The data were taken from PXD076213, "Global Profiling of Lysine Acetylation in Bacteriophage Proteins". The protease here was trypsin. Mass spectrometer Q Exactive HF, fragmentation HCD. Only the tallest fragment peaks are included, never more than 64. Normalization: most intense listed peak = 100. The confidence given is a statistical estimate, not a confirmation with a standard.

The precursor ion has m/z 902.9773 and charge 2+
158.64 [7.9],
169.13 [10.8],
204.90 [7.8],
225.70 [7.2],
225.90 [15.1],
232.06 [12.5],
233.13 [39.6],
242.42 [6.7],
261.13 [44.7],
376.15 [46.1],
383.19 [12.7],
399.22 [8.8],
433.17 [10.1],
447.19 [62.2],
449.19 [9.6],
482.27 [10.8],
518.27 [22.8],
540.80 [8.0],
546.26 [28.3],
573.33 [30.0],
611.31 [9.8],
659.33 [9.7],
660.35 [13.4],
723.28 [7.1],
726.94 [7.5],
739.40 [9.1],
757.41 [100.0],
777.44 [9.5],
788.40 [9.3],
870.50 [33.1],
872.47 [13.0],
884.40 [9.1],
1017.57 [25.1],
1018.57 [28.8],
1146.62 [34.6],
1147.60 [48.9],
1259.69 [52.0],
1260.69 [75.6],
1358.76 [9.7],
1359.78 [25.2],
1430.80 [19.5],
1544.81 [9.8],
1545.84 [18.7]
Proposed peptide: M(+15.99)LDAVIEFLPSPTEVK
Match confidence: 99%
PTMs: oxidation on M1 | Formula: C82H133N17O26S | Calculated monoisotopic mass: 1803.9328 Da | Observed mass: 1803.940 Da
Annotation: a(2) (233.13), b(2) (261.13), b(3) (376.15), b(4)-CH4SO (383.19), internal-LDAV (399.22), b(4) (447.19), b(5)-CH4SO (482.27), a(5) (518.27), b(5) (546.26), y(5) (573.33), internal-PSPTEV (611.31), y(6) (660.35), y(7)-H2O (739.40), y(7) (757.41), y(8) (870.50), y(9) (1017.57), y(9) isotope (1018.57), y(10) (1146.62), y(11) (1259.69), y(12) (1358.76), y(14) (1544.81)